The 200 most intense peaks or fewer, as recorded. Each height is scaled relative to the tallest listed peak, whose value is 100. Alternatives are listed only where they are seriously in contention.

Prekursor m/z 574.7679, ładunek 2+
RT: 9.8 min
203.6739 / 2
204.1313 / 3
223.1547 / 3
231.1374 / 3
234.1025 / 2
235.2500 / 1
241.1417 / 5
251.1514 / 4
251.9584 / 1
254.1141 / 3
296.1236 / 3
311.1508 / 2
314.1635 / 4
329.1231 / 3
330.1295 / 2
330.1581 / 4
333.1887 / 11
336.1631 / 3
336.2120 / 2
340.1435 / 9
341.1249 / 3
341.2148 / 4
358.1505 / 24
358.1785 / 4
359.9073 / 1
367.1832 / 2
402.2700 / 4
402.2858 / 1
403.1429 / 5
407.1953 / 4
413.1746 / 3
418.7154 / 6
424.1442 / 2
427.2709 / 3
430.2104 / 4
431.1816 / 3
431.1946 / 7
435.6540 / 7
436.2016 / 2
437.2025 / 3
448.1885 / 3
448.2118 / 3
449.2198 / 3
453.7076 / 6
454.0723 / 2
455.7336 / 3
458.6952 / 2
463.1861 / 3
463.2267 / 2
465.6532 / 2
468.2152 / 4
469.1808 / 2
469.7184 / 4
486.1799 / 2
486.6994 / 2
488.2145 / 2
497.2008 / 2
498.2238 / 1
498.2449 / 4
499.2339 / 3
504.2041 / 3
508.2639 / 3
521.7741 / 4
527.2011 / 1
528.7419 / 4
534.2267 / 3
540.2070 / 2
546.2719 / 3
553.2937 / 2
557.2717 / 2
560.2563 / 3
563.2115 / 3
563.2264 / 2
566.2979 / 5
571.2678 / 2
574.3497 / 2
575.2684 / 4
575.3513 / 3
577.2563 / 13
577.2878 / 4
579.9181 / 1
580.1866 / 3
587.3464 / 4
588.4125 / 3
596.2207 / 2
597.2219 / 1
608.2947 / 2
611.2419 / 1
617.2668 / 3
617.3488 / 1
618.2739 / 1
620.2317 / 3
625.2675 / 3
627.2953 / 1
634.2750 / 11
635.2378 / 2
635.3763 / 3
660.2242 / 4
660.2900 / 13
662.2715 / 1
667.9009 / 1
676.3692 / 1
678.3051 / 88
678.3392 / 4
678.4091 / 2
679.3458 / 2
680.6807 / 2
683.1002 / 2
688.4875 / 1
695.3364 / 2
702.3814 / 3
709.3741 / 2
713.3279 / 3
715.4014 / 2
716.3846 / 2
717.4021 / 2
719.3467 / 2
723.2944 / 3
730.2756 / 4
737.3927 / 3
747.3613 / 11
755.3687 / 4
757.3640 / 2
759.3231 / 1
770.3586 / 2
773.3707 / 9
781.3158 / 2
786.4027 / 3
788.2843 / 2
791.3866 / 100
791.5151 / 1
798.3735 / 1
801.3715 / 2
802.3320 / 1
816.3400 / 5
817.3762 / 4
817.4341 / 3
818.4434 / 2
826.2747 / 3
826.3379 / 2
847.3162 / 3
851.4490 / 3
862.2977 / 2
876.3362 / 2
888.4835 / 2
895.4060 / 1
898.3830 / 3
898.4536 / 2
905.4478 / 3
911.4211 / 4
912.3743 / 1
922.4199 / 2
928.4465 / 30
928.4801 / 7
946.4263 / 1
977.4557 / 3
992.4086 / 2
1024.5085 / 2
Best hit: GYHLTEDGTR (confidence 0.99)
Calculated mass: 1147.5258 Da | Bond coverage: 6 of 9 | Source protein: Fibulin-1 (LOC116039765, A0A8D0AT71) | Position in protein: 333-342 | Neutral mass: 1147.521 Da | Residues the ladder does not order: G1-Y2, G8-R10
Assignments: internal-HL-CO = 223.1547, internal-HL = 251.1514, a3 = 330.1581, y3 = 333.1887, b3-H2O = 340.1435, b3 = 358.1505, internal-TEDG = 403.1429, y4 = 448.2118, y5 = 577.2563, y6-H2O = 660.2900, y6 = 678.3051, y7-H2O = 773.3707, y7 = 791.3866, y8-NH3 = 911.4211, y8 = 928.4465

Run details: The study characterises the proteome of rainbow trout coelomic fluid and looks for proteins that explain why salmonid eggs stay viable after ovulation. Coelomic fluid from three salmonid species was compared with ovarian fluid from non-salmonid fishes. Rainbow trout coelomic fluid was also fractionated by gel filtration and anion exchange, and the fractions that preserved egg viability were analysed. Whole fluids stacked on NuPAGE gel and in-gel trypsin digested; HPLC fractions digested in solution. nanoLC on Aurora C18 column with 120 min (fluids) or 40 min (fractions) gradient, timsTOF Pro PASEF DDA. Cleavage enzyme: trypsin. Measured on timsTOF Pro.